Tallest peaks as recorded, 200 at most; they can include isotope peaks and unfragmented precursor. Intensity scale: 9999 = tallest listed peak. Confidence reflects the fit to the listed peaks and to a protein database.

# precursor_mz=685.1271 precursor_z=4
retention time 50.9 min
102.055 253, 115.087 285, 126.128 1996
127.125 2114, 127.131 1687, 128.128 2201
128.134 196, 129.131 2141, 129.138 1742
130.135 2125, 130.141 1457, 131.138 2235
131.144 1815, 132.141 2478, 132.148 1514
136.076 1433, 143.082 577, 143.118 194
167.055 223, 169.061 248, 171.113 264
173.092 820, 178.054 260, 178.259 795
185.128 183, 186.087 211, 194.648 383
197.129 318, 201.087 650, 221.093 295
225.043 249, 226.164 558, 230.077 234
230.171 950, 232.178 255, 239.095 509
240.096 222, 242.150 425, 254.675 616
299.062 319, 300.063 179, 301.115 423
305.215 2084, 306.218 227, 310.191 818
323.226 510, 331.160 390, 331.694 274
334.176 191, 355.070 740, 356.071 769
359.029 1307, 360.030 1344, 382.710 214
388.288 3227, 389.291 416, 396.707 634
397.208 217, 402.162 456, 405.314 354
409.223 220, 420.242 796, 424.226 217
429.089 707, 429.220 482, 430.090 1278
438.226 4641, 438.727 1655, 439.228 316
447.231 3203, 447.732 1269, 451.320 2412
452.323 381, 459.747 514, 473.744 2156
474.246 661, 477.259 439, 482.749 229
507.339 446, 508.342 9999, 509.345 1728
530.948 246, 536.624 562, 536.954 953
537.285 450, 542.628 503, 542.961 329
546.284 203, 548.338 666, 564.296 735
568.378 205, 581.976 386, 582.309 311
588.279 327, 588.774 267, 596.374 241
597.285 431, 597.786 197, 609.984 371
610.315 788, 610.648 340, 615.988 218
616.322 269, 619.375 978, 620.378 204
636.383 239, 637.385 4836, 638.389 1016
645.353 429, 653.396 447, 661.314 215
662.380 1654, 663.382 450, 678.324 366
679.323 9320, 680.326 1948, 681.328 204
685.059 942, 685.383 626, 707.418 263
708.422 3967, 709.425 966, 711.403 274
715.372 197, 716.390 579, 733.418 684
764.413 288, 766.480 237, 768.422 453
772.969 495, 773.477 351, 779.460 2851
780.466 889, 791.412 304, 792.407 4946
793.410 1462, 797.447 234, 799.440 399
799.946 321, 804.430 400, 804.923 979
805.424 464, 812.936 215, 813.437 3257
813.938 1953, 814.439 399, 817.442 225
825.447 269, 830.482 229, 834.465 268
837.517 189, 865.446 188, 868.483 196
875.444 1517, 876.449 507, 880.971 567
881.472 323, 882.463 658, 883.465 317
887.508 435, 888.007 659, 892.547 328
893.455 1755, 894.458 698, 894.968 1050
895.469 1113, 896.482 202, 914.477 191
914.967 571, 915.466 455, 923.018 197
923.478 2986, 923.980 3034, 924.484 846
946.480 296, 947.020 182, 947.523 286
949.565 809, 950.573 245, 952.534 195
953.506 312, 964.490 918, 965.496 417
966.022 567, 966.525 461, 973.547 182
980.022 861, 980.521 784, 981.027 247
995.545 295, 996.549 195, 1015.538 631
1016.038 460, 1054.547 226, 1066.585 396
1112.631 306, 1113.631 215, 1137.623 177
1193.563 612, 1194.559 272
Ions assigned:
* 451.32 = y1
* 226.16 = y1²⁺
* 508.34 = y2
* 254.68 = y2²⁺
* 637.39 = y3
* 708.42 = y4
* 779.46 = y5
* 892.55 = y6
* 949.57 = y7
* 1112.63 = y8
* 772.97 = y9²⁺
* 830.48 = y10²⁺
* 887.51 = y11²⁺
* 923.02 = y12²⁺
* 973.55 = y13²⁺
* 420.24 = b1
* 477.26 = b2
* 564.30 = b3
* 679.32 = b4
* 792.41 = b5
* 893.46 = b6
* 964.49 = b7
* 1193.56 = b9
* 813.44 = b10²⁺
* 894.97 = b11²⁺
* 923.48 = b12²⁺
* 980.02 = b13²⁺
* 1015.54 = b14²⁺
* 619.38 = y3-H2O
* 310.19 = y3-H2O²⁺
* 546.28 = b3-H2O
* 661.31 = b4-H2O
* 875.44 = b6-H2O
* 946.48 = b7-H2O
* 804.43 = b10-H2O²⁺
* 804.92 = b10-NH3²⁺
* 914.48 = b12-H2O²⁺
* 914.97 = b12-NH3²⁺
* 764.41 = a5
* 115.09 = int AA-CO
* 143.08 = int AA
* 143.12 = int GL-CO
* 171.11 = int GL
* 173.09 = int TA
* 185.13 = int LA
* 186.09 = int AN
* 201.09 = int AE
* 221.09 = int YG
* 230.08 = int ND
* 242.15 = int GLA
* 301.12 = int AND
* 334.18 = int YGL
* 402.16 = int TAND
* 548.34 = int DK(tmtpro)
* 568.38 = int K(tmtpro)Y-CO
* 596.37 = int K(tmtpro)Y
* 653.40 = int K(tmtpro)YG
* 662.38 = int NDK(tmtpro)
* 711.40 = int DK(tmtpro)Y
* 733.42 = int ANDK(tmtpro)
* 766.48 = int K(tmtpro)YGL
* 768.42 = int DK(tmtpro)YG
* 825.45 = int NDK(tmtpro)Y
* 102.06 = imm. E
* 136.08 = imm. Y
* 305.22 = whole tag
* 126.13 = reporter
* 127.13 = reporter
* 127.13 = reporter
* 128.13 = reporter
* 128.13 = reporter
* 129.13 = reporter
* 129.14 = reporter
* 130.14 = reporter
* 130.14 = reporter
* 131.14 = reporter
* 131.14 = reporter
* 132.14 = reporter
* 132.15 = reporter
* 306.22 = whole tag isotope
* 452.32 = y1 isotope
* 509.35 = y2 isotope
* 620.38 = y3-H2O isotope
* 638.39 = y3 isotope
* 663.38 = int NDK(tmtpro) isotope
* 680.33 = b4 isotope
* 681.33 = b4 2nd isotope
* 709.43 = y4 isotope
* 773.48 = y9²⁺ isotope
* 780.47 = y5 isotope
* 793.41 = b5 isotope
* 805.42 = b10-NH3²⁺ isotope
* 813.94 = b10²⁺ isotope
* 814.44 = b10²⁺ 2nd isotope
* 876.45 = b6-H2O isotope
* 888.01 = y11²⁺ isotope
* 894.46 = b6 isotope
* 895.47 = b11²⁺ isotope
* 915.47 = b12-NH3²⁺ isotope
* 923.98 = b12²⁺ isotope
* 924.48 = b12²⁺ 2nd isotope
* 950.57 = y7 isotope
* 965.50 = b7 isotope
* 980.52 = b13²⁺ isotope
* 981.03 = b13²⁺ 2nd isotope
* 1016.04 = b14²⁺ isotope
* 1113.63 = y8 isotope
* 1194.56 = b9 isotope
Candidate sequences:
1) (tmtpro)-DGSDITANDK(tmtpro)YGLAAEGK(tmtpro) 99%
Modifications: a TMTpro tag on the N-terminus, a TMTpro tag on K10 and a TMTpro tag on K18; Elemental formula: C100[13C]21H196N24[15N]6O40; Calculated mass: 2736.4752 Da; Error: +1.5 ppm; Explained intensity: 70%; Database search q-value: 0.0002; Protein match: Myosin-binding protein C, cardiac-type (Mybpc3, O70468); Position in protein: 45-62; Species: Mus musculus; Residues the ladder does not order: none

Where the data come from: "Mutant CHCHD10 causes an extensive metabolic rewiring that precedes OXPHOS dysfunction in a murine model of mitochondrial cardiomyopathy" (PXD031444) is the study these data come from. Sample: Mus musculus. Sample details: material: heart. Protease used: trypsin. Mass spectrometer: Orbitrap Fusion Lumos. Fragmentation method: HCD.